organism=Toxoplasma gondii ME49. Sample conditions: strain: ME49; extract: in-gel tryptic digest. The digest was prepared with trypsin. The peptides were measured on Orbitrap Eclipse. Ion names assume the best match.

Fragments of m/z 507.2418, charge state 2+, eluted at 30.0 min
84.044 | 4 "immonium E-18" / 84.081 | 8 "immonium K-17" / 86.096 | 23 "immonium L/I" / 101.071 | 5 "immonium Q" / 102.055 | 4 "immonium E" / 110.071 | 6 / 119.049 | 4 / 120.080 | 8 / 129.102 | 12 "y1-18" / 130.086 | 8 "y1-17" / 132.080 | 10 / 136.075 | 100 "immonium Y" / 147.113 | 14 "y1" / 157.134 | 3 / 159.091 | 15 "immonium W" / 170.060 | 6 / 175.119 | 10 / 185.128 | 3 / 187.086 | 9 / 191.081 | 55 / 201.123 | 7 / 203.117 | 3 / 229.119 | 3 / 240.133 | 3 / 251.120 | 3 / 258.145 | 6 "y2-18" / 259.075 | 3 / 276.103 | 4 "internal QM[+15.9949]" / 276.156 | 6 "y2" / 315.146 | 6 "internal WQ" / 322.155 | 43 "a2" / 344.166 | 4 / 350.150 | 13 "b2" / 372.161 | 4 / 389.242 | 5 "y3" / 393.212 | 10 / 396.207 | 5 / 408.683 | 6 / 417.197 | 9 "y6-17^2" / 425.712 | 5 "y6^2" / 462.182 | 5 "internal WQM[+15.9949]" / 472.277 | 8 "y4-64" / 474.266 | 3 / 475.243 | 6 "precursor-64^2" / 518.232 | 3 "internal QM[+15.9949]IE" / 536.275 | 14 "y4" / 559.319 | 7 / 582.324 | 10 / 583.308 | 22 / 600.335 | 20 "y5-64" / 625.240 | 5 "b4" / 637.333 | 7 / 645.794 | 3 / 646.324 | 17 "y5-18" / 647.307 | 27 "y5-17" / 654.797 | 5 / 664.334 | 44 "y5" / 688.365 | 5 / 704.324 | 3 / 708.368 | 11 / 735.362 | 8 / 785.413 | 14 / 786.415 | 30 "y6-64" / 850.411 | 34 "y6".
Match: YWQM[+15.9949]IEK (0.99)
Theoretical neutral mass: 1012.4688 Da; Bond coverage: 6 of 6; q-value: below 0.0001; Source protein: Acetyl-coenzyme A synthetase (TGME49_266640, A0A125YT21); Residues: 398-404; Protein's organism: Toxoplasma gondii; Neutral mass: 1012.469 Da; Residues the ladder does not order: none